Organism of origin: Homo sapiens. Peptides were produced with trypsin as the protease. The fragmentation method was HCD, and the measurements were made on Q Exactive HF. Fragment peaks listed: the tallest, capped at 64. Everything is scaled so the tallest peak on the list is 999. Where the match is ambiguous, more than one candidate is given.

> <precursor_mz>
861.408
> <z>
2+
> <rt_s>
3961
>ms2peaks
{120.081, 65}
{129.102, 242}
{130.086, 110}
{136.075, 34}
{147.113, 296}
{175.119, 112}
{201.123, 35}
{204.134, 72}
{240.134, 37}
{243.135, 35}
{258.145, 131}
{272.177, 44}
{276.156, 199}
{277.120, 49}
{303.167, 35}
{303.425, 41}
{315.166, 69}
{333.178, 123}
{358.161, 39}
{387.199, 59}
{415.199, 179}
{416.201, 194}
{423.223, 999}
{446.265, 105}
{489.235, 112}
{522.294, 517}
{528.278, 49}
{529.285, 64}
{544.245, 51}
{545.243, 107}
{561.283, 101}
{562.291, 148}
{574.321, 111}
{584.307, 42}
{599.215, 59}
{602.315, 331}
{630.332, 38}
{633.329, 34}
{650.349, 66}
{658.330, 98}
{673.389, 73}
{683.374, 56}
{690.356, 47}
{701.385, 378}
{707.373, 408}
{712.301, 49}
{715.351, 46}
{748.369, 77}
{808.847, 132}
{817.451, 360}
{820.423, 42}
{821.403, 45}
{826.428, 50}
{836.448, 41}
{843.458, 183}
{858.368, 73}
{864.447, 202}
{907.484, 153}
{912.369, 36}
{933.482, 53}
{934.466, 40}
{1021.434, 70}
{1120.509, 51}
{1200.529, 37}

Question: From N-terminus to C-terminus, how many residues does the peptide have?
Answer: Residues: 15.

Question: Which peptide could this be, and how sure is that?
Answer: KSSGEIVYC[Trioxidation]GQVFEK (90%)

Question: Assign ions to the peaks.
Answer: imm. F at 120.081 | y1-H2O at 129.102 | y1-NH3 at 130.086 | imm. Y at 136.075 | y1 at 147.113 | internal-EI at 243.135 | y2-H2O at 258.145 | y2 at 276.156 | internal-FE at 277.120 | b3 at 303.167 | y3 at 423.223 | b5 at 489.235 | y4 at 522.294 | a6 at 574.321 | b6-H2O at 584.307 | b6 at 602.315 | y5-NH3 at 633.329 | y5 at 650.349 | a7 at 673.389 | b7-H2O at 683.374 | y6-NH3 at 690.356 | b7 at 701.385 | y6 at 707.373 | a8 at 836.448 | y7 at 858.368 | b8 at 864.447 | y8 at 1021.434 | y9 at 1120.509 | b11 at 1200.529

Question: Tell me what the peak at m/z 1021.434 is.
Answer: m/z 1021.434: y8, the last 8 residues (YCGQVFEK), charge 1+.

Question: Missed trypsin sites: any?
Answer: 1, on the C-terminal side of K1.

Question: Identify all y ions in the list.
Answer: y1, y2, y3, y4, y5, y6, y7, y8 and y9.

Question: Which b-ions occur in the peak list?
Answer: b3, b5, b6, b7, b8 and b11.